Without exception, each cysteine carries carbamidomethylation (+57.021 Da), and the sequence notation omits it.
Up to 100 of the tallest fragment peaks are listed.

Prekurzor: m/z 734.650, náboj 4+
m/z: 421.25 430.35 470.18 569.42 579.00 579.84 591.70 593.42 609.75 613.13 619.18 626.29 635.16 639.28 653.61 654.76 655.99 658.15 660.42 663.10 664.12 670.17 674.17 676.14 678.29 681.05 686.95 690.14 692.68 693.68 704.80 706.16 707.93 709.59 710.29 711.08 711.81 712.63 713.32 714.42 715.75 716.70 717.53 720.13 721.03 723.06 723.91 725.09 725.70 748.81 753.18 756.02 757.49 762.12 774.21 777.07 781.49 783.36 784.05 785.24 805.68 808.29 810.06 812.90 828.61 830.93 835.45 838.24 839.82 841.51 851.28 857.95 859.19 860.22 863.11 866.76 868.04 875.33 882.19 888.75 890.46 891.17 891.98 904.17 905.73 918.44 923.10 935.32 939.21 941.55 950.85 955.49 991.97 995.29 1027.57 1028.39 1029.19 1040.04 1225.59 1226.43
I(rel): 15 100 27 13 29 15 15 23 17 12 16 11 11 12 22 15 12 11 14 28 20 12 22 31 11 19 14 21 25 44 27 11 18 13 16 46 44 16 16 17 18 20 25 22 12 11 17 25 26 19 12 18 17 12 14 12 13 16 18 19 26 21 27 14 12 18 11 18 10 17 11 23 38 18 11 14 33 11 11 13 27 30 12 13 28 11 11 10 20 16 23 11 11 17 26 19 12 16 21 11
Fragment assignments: [(859.19, "y8"), (430.35, "y8++"), (805.68, "y15++"), (905.73, "y17++ +VT"), (1225.59, "b12"), (777.07, "b15++ +TLL"), (711.81, "b14-H2O++"), (1027.57, "y10 or b10"), (860.22, "y8 M+1"), (1226.43, "b12 M+1")]
Proposed sequence: FAPAEQVQGVVVTLLNLEPAPGFTANPR
Conf.: 90%
Mods: none | Molecular formula: C134H211N35O39 | Measured neutral mass: 2934.571 Da

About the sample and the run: Peptides were generated by digestion with trypsin. Fragmented by CID. The fragment scans are low resolution (about ±0.5 m/z).